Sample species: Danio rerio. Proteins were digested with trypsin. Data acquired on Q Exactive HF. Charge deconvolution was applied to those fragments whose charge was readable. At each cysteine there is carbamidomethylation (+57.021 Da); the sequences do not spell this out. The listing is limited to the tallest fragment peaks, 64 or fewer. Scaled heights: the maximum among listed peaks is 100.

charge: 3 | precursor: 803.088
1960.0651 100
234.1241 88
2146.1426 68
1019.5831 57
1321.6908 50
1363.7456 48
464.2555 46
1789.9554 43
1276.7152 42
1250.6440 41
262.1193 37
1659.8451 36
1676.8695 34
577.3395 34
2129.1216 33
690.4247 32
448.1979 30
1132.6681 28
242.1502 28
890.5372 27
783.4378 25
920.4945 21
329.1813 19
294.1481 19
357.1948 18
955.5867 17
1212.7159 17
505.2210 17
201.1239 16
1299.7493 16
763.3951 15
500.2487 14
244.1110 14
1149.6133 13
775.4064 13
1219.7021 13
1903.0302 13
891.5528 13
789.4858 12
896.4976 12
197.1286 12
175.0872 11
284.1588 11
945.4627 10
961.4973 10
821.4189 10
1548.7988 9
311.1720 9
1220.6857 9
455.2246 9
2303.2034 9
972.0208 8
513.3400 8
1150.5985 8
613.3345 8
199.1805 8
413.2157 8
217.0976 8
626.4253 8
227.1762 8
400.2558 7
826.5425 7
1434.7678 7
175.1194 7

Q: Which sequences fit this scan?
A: {"NFWGLIQNLATTQHGLLSHEK": 0.99}

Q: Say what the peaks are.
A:
199.1805 → int. LI-CO
201.1239 → int. LS
227.1762 → int. LI
234.1241 → a2
242.1502 → int. IQ
244.1110 → b2-H2O
262.1193 → b2
357.1948 → int. WGL
413.2157 → y3
448.1979 → b3
500.2487 → y4
505.2210 → b4
613.3345 → y5
783.4378 → y7
920.4945 → y8
972.0208 → y18-NH3(2+)
1149.6133 → y10
1250.6440 → y11
1321.6908 → y12
1434.7678 → y13
1548.7988 → y14
1659.8451 → y15-NH3
1676.8695 → y15
1789.9554 → y16
1903.0302 → y17
1960.0651 → y18
2129.1216 → y19-NH3
2146.1426 → y19

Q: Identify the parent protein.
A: S100 calcium binding protein V2 (s100v2, A3KNW4), residues 71 to 91.

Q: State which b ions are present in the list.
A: b2, b3 and b4.

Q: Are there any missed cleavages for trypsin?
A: Missed cleavages: none.